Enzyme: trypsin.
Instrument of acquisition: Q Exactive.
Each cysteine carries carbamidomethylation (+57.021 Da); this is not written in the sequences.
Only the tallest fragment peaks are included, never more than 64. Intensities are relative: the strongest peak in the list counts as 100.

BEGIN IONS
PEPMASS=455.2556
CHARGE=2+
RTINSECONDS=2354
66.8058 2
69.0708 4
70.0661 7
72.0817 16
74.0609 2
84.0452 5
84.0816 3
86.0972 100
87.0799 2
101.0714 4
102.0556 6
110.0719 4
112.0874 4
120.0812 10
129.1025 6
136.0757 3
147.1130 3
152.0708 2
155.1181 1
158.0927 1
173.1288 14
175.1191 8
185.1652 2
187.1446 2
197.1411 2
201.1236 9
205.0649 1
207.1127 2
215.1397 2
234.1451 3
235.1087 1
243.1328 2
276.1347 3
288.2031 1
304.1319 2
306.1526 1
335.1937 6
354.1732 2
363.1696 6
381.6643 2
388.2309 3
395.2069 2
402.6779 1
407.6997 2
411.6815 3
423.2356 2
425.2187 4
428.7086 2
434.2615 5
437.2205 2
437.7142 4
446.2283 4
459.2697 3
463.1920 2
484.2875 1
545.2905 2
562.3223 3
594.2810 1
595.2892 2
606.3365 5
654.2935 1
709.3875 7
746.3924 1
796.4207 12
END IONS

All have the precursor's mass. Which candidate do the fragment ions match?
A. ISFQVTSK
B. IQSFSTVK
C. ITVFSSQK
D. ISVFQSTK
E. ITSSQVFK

The answer is ISFQVTSK, option A.

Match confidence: 0.99
Explained peaks: 72.0817 V immonium, 74.0609 T immonium, 84.0452 Q-NH3 immonium, 84.0816 K-NH3 immonium, 86.0972 L/I immonium, 101.0714 Q immonium, 120.0812 F immonium, 129.1025 y1-H2O, 147.1130 y1, 173.1288 a2, 201.1236 b2, 207.1127 int SF-CO, 234.1451 y2, 235.1087 int SF, 276.1347 int FQ, 335.1937 y3, 363.1696 int SFQ, 434.2615 y4, 545.2905 y5-NH3, 562.3223 y5, 709.3875 y6, 796.4207 y7